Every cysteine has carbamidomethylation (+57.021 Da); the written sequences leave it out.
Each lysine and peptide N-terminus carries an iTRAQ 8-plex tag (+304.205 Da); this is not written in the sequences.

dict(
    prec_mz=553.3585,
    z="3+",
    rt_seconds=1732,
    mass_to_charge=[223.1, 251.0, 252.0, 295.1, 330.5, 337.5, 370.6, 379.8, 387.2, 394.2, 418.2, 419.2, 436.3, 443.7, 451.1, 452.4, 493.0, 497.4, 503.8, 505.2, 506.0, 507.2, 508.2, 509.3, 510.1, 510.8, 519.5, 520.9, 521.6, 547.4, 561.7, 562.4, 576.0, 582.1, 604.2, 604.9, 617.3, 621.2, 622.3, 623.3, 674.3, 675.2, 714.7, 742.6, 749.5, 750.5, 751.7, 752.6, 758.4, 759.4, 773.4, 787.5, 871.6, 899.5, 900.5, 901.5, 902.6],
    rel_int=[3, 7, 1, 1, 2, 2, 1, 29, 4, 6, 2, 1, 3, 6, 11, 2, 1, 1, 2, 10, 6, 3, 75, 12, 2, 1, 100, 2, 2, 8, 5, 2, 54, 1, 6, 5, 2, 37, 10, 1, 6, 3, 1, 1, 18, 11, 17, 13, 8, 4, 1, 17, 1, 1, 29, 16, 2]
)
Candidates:
1. LAQGLLHLGK: 0.99
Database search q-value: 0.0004; From protein: 26S proteasome regulatory subunit RPN1 (RPN1, P38764); Species: Saccharomyces cerevisiae; Precursor neutral mass: 1657.054 Da
Interpreted peaks:
y_1 451.1
y_2 508.2
y_3 621.2
y_4 758.4
y_4^2+ 379.8
y_5^2+ 436.3
b_1 418.2
b_3 617.3
b_4 674.3
b_5^2+ 394.2
b_6 900.5
b_7^2+ 519.5
b_8^2+ 576.0
y_2 isotope 509.3
y_3 isotope 622.3
b_4 isotope 675.2
y_4 isotope 759.4
b_6 isotope 901.5

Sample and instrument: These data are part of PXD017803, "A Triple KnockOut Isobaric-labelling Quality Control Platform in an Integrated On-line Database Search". The sample was obtained from Saccharomyces cerevisiae. The study presents a quality control platform for isobaric-tag (TMTpro) quantification built on a Triple Knock-Out yeast digest standard, in which knockout channels reveal ratio compression from ion interference. Labelled standard digests are acquired with different acquisition methods to compare interference and instrument performance. The peptides result from digestion with trypsin. Acquired with CID fragmentation. Fragments were measured at unit resolution, so match them within 0.5 m/z.